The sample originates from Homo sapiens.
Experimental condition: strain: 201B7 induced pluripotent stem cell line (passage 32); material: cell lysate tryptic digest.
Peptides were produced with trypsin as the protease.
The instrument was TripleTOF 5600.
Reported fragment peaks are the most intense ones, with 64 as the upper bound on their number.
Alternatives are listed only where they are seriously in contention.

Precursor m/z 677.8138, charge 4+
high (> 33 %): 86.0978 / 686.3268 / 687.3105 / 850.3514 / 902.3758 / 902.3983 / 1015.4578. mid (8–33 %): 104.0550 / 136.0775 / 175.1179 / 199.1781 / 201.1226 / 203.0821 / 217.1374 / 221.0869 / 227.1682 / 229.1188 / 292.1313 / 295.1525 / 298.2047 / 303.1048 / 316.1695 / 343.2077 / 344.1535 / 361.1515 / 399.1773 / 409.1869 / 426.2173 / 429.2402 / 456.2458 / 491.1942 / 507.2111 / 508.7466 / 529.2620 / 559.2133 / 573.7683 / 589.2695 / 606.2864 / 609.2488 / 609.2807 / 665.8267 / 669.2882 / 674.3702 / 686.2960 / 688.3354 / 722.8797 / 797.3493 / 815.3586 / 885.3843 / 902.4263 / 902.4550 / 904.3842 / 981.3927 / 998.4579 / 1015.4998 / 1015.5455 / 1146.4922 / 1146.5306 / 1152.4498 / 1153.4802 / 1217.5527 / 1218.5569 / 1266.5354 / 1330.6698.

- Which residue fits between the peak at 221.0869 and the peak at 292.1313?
  Difference 71.0444, in line with alanine (A) (residue mass 71.0371).

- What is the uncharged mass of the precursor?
  2707.226 Da, obtained as 4 × (m/z − 1.00728).

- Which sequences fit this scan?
  YGASQVEDMGNIILAMISEPYNHR [0.99]

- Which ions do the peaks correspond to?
  y5 (686.33), y7 (902.40), imm L/I (86.10), b8 (850.35), y8 (1015.50), y1 (175.12), y11 (1330.67), b11 (1152.45), b6-NH3 (589.27), y10++ (609.28), y6 (815.36), y10 (1217.55), y3 (426.22), y6-H2O (797.35), y11++ (665.83), y7-NH3 (885.38), y9 (1146.53), imm M (104.06), int GASQ (344.15), y9++ (573.77), imm Y (136.08), b3 (292.13), b6 (606.29), y8-NH3 (998.46), b9 (981.39), y3-NH3 (409.19), b2-H2O (203.08), int VE (229.12), int IS (201.12), b4-H2O (361.15), b5 (507.21), b2 (221.09), y2-NH3 (295.15), y6-H2O++ (399.18)

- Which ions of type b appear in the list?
  b2, b3, b5, b6, b8, b9 and b11.

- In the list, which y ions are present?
  y1, y3, y5, y6, y7, y8, y9, y10 and y11.